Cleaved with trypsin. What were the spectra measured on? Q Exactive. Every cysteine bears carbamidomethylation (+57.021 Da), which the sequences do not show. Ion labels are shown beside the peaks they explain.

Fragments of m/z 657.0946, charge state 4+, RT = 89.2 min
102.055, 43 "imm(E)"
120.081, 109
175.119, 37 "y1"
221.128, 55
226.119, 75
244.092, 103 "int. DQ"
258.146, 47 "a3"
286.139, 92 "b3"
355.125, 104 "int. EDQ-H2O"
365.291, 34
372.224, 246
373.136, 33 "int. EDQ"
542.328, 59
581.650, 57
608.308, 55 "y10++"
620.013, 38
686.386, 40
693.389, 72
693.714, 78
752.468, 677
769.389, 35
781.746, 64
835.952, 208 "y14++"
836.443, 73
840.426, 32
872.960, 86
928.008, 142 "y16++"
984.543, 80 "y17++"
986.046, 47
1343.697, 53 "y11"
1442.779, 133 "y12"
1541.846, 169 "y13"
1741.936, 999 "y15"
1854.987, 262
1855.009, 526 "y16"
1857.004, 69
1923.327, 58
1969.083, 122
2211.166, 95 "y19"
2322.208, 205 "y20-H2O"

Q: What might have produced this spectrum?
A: DGLEDQLLAEVVKVERPDLEAMR (confident, 99%)
Probable co-eluting peptide: TFPQLVEFGSIPIAVPQK, 3+, precursor 657.70. Ions: y3 372.224, y5 542.328, b6 686.386, y7 752.468